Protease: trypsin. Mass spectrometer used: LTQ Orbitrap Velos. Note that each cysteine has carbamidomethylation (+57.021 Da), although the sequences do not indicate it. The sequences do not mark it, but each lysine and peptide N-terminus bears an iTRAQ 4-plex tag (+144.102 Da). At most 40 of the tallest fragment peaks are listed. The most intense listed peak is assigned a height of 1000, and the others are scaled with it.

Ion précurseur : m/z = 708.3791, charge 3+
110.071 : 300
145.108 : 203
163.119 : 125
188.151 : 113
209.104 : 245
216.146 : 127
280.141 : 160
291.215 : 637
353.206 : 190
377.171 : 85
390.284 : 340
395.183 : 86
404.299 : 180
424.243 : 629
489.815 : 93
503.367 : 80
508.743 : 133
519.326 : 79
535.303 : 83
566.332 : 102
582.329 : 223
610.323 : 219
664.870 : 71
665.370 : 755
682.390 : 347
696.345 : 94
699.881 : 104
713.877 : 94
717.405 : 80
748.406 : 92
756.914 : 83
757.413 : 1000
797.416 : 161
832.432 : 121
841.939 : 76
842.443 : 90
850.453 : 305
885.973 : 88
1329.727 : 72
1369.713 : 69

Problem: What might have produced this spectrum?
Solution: AHAWPSPYKDYEVK
Match confidence: 0.99

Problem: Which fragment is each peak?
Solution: immonium H at 110.071; whole tag at 145.108; a1 at 188.151; int. HA at 209.104; b1 at 216.146; y1 at 291.215; b2 at 353.206; y2 at 390.284; int. HAW at 395.183; b3 at 424.243; y3 at 519.326; a4 at 582.329; b4 at 610.323; y8++ at 665.370; y4 at 682.390; y9-H2O++ at 699.881; int. PSPYK at 717.405; y10-H2O++ at 748.406; y10++ at 757.413; y5 at 797.416; int. PSPYKD at 832.432; y11-NH3++ at 841.939; y11-NH3++ isotope at 842.443; y11++ at 850.453; y12++ at 885.973; y8 at 1329.727